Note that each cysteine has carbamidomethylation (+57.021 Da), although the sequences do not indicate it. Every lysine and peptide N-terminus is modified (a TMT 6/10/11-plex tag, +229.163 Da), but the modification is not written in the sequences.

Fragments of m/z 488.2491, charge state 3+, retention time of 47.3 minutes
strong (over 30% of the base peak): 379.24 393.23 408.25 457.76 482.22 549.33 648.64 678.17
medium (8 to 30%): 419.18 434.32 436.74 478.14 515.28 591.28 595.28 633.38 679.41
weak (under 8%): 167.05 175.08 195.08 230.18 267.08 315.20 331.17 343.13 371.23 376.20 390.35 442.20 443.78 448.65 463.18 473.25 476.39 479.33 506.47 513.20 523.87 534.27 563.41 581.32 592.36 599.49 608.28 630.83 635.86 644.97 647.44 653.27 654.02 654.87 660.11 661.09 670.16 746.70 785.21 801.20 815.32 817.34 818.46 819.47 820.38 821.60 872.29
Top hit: TFLGHEDCVR, secure
Precursor error: +1.2 ppm; Matched intensity: 59%; Bond coverage: 9 of 9; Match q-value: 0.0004; Source protein: Phospholipase A-2-activating protein (Plaa, P27612); Location: 186-195; Organism: Mus musculus; Observed mass: 1461.725 Da; Residues whose order the peaks leave open: none
Matched peaks:
m/z 678.17: y5
m/z 549.33: y4
m/z 408.25: y6^2
m/z 482.22: parent-18^3
m/z 393.23: b5^2
m/z 457.76: b6^2
m/z 434.32: y3
m/z 515.28: b7^2
m/z 591.28: b3
m/z 478.14: b2
m/z 436.74: y7^2
m/z 595.28: b8^2
m/z 479.33: b2 M+1
m/z 644.97: b9^2
m/z 175.08: y1
m/z 872.29: y7
m/z 815.32: y6
m/z 563.41: a3
m/z 592.36: b3 M+1
m/z 331.17: b1

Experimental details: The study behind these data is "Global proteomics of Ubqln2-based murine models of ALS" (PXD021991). Species in the dataset: Homo sapiens and Mus musculus. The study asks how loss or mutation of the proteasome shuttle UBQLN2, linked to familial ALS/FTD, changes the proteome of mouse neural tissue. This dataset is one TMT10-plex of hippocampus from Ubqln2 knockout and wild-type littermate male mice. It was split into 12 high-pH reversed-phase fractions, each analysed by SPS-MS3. Conditions of this sample: material: hippocampus; tmt channels: Ubqln2 knockout and wild type littermates mixed; method: TMT10-plex SPS-MS3, Orbitrap Fusion; fraction: 5. Digestion of the proteins employed trypsin. Fragmentation was carried out by CID. Fragment tolerance: 0.5 m/z.